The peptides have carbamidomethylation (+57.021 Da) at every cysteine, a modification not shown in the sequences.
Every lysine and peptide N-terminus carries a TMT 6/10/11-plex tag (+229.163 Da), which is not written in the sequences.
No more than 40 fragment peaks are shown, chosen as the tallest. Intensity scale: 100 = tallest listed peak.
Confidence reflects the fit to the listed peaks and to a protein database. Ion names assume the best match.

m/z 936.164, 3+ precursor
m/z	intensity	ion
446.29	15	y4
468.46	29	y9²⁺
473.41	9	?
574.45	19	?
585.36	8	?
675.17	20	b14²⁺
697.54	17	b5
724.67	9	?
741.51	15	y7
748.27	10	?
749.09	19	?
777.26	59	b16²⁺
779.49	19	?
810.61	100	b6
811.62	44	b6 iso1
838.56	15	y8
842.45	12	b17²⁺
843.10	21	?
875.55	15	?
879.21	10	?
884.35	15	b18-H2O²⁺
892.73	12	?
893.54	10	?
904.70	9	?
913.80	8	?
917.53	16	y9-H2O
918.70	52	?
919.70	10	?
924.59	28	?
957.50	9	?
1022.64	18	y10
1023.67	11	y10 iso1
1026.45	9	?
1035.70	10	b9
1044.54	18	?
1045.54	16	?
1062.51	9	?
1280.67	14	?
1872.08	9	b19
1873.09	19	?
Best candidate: TPGVLLPGAGGAAGFGMTSPPPPTSPSR
Estimated confidence: 90%
Modifications: only the fixed ones
Molecular formula: C122[13C]4H201N32[15N]O37S
Calculated mass: 2805.4686 Da
Cleavages seen: 11 of 27
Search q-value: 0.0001
Measured neutral mass: 2805.470 Da

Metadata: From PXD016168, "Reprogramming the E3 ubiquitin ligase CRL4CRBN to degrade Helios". Species sampled: Homo sapiens. The sample: run type: fraction series; strain: Jurkat; material: cells; health: T-cell acute lymphoblastic leukemia cell line; time: 4 hours; tmt channels: vehicle (DMSO) x3, ALV1 1 µM, ALV2 1 µM; fraction: 19. Enzymatic digestion was performed using trypsin. Data were collected with CID fragmentation on Orbitrap Fusion Lumos. Fragment tolerance: 0.5 m/z.